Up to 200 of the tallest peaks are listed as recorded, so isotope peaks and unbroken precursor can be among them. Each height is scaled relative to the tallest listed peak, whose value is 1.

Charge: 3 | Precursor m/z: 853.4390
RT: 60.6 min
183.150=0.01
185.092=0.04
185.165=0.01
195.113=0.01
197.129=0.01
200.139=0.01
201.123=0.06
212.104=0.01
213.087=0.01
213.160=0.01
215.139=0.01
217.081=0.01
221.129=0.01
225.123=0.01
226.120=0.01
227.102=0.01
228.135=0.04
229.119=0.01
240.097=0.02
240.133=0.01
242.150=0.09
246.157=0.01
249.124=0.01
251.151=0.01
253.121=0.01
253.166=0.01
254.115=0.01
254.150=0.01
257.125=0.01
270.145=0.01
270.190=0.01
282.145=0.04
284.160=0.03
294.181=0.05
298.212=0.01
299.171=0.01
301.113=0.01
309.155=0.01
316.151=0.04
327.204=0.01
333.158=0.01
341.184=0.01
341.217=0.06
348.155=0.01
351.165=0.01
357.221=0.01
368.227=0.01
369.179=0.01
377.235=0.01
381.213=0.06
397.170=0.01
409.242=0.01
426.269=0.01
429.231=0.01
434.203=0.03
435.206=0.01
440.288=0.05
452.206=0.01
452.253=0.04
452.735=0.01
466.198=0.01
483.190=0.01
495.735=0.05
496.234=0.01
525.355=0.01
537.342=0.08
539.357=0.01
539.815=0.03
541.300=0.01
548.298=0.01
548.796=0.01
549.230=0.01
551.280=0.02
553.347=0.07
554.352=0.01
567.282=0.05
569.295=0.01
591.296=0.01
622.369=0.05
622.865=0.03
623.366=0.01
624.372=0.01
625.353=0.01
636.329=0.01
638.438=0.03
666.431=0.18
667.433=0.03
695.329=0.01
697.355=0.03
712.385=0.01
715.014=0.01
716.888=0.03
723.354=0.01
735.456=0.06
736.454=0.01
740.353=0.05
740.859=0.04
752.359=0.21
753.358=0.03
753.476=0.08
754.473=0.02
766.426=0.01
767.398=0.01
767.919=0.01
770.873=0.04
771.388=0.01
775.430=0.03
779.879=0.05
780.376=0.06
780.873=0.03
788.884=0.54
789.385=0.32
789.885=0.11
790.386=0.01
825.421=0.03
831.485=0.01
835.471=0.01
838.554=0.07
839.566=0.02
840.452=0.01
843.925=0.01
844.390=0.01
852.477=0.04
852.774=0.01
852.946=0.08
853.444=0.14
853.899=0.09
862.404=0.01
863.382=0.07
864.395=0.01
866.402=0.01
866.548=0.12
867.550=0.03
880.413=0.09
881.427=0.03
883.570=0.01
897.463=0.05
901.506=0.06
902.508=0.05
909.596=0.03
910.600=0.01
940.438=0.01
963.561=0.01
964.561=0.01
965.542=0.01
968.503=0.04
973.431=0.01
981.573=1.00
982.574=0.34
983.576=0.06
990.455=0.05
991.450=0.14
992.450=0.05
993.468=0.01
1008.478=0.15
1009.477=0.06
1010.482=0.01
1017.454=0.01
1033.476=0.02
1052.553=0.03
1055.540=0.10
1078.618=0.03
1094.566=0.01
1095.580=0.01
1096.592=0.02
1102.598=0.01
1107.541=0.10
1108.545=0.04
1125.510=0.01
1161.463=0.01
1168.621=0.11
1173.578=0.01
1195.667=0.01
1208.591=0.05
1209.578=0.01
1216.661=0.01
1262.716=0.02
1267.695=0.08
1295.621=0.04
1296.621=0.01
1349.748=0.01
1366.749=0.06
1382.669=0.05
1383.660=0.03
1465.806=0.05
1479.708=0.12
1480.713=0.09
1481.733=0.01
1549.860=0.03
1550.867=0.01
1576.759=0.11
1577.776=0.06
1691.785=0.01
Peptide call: LRSPVISIDPPSSTVQQGQDASFK selected as M+1
Confidence in the match: fairly high, 90%
Mods: none
Matched intensity: 71%
Bond coverage: 20 of 23
Observed mass: 2557.295 Da (M+1 peak)
Order not shown by the fragments: L1-R2, P4-V5, F23-K24
Explained peaks: y2 = 294.181; y3 = 381.213; y4 = 452.253; y5 = 567.282; y6 = 695.329; y7 = 752.359; y8 = 880.413; y9 = 1008.478; y10 = 1107.541; y11 = 1208.591; y12 = 1295.621; y13 = 1382.669; y14 = 1479.708; y14(2+) = 740.353; y15 = 1576.759; y15(2+) = 788.884; y16 = 1691.785; b2 = 270.190; b3 = 357.221; b5 = 553.347; b6 = 666.431; b7(2+) = 377.235; b8 = 866.548; b9 = 981.573; b10 = 1078.618; b10(2+) = 539.815; b12 = 1262.716; b13 = 1349.748; b15 = 1549.860; b15(2+) = 775.430; y8-18 = 862.404; y8-17 = 863.382; y9-18 = 990.455; y9-17 = 991.450; y9-18(2+) = 495.735; y15-18(2+) = 779.879; y15-17(2+) = 780.376; b2-17 = 253.166; b7-18 = 735.456; b7-18(2+) = 368.227; b9-18 = 963.561; b14-18(2+) = 716.888; b15-18(2+) = 766.426; a5 = 525.355; a6 = 638.438; a8 = 838.554; int. SP = 185.092; int. VI-28 = 185.165; int. PP = 195.113; int. PV = 197.129; int. VQ-28 = 200.139; int. IS = 201.123; int. DP = 213.087; int. VI = 213.160; int. VQ = 228.135; int. ID = 229.119; int. QQ = 257.125; int. PPS = 282.145; int. SPV = 284.160; int. GQD = 301.113; int. SID = 316.151; int. PPSS = 369.179; int. DPPS = 397.170; int. PPSSTV = 569.295; int. PVISID = 625.353; y9-18(2+) M+1 = 496.234; b5 M+1 = 554.352; b6 M+1 = 667.433; b7-18 M+1 = 736.454; y14(2+) M+1 = 740.859; y7 M+1 = 753.358; y15-17(2+) M+1 = 780.873; y15(2+) M+1 = 789.385; y15(2+) M+2 = 789.885; y15(2+) M+3 = 790.386; b8 M+1 = 867.550; b9-18 M+1 = 964.561; b9 M+1 = 982.574; b9 M+2 = 983.576; y9-17 M+1 = 992.450; y9 M+1 = 1009.477; y9 M+2 = 1010.482; y10 M+1 = 1108.545; y12 M+1 = 1296.621; y14 M+1 = 1480.713; b15 M+1 = 1550.867; y15 M+1 = 1577.776

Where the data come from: This one is from Homo sapiens. Sample conditions: material: lung tissue; clinical group: lung adenocarcinoma tumor; method: nanoLC-MS/MS, Q Exactive Plus, data-dependent, label-free. Proteolysis was carried out with trypsin. Note that fragmentation was by HCD.